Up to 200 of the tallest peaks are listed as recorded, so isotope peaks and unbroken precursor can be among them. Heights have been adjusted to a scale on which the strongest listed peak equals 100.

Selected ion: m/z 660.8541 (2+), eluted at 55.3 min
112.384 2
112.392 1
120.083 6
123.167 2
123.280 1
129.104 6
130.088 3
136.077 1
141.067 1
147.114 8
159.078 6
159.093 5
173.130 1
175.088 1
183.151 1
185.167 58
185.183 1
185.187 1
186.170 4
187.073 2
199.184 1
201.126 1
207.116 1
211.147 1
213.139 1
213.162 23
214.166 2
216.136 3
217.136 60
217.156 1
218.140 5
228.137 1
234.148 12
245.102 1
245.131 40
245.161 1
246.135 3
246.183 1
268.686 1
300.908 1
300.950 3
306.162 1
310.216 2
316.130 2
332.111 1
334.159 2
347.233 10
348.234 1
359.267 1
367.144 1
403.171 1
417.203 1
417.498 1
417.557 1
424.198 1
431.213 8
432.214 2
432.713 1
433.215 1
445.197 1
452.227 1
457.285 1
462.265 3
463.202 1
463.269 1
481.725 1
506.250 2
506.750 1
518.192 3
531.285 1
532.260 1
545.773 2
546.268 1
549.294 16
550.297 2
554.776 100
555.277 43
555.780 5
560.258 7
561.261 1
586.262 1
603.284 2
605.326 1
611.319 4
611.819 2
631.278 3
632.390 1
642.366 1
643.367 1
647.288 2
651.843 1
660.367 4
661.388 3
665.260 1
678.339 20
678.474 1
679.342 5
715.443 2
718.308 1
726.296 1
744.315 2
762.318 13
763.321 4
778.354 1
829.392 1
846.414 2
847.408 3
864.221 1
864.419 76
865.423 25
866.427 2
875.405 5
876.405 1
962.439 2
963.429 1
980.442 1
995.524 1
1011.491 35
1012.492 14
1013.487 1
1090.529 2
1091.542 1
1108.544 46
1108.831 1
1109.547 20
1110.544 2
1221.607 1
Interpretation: VLPFWESDISK (high, 99%)
Chemical formula: C63H93N13O18
Theoretical neutral mass: 1319.6762 Da
Backbone bonds with an ion: 10 of 10
Neutral mass: 1319.694 Da
Fragment annotation: 147.114 [y1], 234.148 [y2], 347.233 [y3], 462.265 [y4], 549.294 [y5], 678.339 [y6], 864.419 [y7], 1011.491 [y8], 506.250 [y8^2], 1108.544 [y9], 554.776 [y9^2], 611.319 [y10^2], 213.162 [b2], 310.216 [b3], 457.285 [b4], 643.367 [b5], 129.104 [y1-H2O], 130.088 [y1-NH3], 216.136 [y2-H2O], 531.285 [y5-H2O], 846.414 [y7-H2O], 424.198 [y7-NH3^2], 1090.529 [y9-H2O], 545.773 [y9-H2O^2], 185.167 [a2], 651.843 [p-H2O^2], 173.130 [int(IS-CO)], 183.151 [int(LP-CO)], 201.126 [int(IS)], 211.147 [int(LP)], 217.136 [int(PF-CO)], 245.131 [int(PF)], 306.162 [int(FW-CO)], 316.130 [int(WE)], 332.111 [int(ESD)], 334.159 [int(FW)], 431.213 [int(PFW)], 445.197 [int(ESDI)], 463.202 [int(FWE)], 518.192 [int(WESD)], 560.258 [int(PFWE)], 647.288 [int(PFWES)], 762.318 [int(PFWESD)], 120.083 [immonium F], 159.093 [immonium W], 186.170 [a2 13C], 214.166 [b2 13C], 218.140 [int(PF-CO) 13C], 246.135 [int(PF) 13C], 348.234 [y3 13C], 432.214 [int(PFW) 13C], 433.215 [int(PFW) 13C2], 463.269 [y4 13C], 506.750 [y8^2 13C], 550.297 [y5 13C], 555.277 [y9^2 13C], 555.780 [y9^2 13C2], 561.261 [int(PFWE) 13C], 611.819 [y10^2 13C], 679.342 [y6 13C], 763.321 [int(PFWESD) 13C], 865.423 [y7 13C], 866.427 [y7 13C2], 1012.492 [y8 13C], 1013.487 [y8 13C2], 1091.542 [y9-H2O 13C], 1109.547 [y9 13C], 1110.544 [y9 13C2]

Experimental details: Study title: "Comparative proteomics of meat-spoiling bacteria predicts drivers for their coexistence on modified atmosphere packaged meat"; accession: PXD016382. Sample conditions: material: bacterial cells; medium: meat simulation medium; time: exponential growth phase. The proteins underwent trypsin digestion. The peptide ions were fragmented by HCD; the mass spectrometer was Q Exactive HF-X.